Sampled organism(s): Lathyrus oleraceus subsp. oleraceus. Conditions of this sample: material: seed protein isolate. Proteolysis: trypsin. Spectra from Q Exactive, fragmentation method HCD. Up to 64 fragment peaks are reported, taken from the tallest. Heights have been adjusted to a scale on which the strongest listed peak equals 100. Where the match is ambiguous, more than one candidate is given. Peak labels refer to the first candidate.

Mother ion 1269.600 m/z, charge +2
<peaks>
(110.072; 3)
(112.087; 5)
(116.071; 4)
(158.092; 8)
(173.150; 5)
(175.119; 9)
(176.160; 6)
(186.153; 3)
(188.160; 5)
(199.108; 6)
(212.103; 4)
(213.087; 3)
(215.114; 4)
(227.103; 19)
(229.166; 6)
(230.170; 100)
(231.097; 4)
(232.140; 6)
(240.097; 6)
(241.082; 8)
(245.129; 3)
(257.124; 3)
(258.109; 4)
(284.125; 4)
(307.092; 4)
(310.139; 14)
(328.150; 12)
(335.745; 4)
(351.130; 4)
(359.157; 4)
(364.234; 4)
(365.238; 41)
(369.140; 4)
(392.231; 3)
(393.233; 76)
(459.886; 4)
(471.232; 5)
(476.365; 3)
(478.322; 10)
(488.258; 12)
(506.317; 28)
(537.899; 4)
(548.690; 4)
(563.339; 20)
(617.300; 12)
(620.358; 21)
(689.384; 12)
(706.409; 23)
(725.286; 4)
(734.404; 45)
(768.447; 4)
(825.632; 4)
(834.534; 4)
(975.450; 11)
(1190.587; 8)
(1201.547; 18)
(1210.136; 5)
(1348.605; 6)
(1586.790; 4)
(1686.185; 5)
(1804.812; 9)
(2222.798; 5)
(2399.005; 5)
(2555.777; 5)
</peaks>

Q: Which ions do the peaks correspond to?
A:
  175.119 y1
  232.140 y2
  488.258 y4
  617.300 y5
  975.450 y8
  1201.547 y10
  1348.605 y11
  1804.812 y15
  393.233 b1
  506.317 b2
  563.339 b3
  620.358 b4
  734.404 b5
  1190.587 b9
  158.092 y1-17
  215.114 y2-17
  471.232 y4-17
  365.238 a1
  478.322 a2
  706.409 a5
  199.108 int(PE-28)
  212.103 int(NP)
  213.087 int(ET-18)
  227.103 int(PE)
  231.097 int(ET)
  240.097 int(QE-18)
  245.129 int(FP)
  257.124 int(QQ)
  258.109 int(QE)
  310.139 int(PET-18)
  328.150 int(PET)
  359.157 int(ETQ)
  112.087 imm R-17
  230.170 intact tag

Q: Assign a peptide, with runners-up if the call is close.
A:
1. [TMT6plex]-YLGGNPETEFPETQEEQQGR (high, 99%)